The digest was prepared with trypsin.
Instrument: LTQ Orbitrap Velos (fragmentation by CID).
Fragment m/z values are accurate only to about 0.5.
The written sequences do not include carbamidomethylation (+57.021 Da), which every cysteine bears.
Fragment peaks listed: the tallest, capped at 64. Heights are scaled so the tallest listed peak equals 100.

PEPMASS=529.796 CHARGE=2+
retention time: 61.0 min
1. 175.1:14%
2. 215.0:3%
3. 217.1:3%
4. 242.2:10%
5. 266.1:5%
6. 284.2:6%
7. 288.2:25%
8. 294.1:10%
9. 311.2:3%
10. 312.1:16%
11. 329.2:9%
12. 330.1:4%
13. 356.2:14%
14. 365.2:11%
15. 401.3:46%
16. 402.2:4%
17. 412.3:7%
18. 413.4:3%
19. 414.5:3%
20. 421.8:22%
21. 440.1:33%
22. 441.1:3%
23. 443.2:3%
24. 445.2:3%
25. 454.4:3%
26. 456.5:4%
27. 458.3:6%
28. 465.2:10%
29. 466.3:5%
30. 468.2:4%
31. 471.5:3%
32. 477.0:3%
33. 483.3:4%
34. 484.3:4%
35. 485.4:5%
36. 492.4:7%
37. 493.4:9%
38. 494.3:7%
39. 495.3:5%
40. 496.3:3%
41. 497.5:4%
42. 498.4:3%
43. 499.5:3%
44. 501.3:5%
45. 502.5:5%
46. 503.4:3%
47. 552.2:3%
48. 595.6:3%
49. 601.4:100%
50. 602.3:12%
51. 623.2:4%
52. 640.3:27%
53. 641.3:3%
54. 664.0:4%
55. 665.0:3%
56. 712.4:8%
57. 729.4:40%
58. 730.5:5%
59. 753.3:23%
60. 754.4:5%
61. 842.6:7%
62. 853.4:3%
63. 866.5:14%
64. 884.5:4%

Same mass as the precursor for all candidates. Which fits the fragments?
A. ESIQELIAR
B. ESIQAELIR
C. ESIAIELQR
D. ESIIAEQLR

B
The matched b and y ions number 11 for A, 14 for B, 10 for C and 11 for D.

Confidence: confident, 99%
Fragment assignments:
175.1 → y1
217.1 → b2
288.2 → y2
312.1 → b3-H2O
356.2 → y6-H2O^2+
365.2 → y6^2+
401.3 → y3
402.2 → y3 isotope
421.8 → y7^2+
440.1 → b4-H2O
458.3 → b4
465.2 → y8^2+
501.3 → a5
601.4 → y5
602.3 → y5 isotope
640.3 → b6-H2O
712.4 → y6-NH3
729.4 → y6
730.5 → y6 isotope
753.3 → b7-H2O
866.5 → b8-H2O
884.5 → b8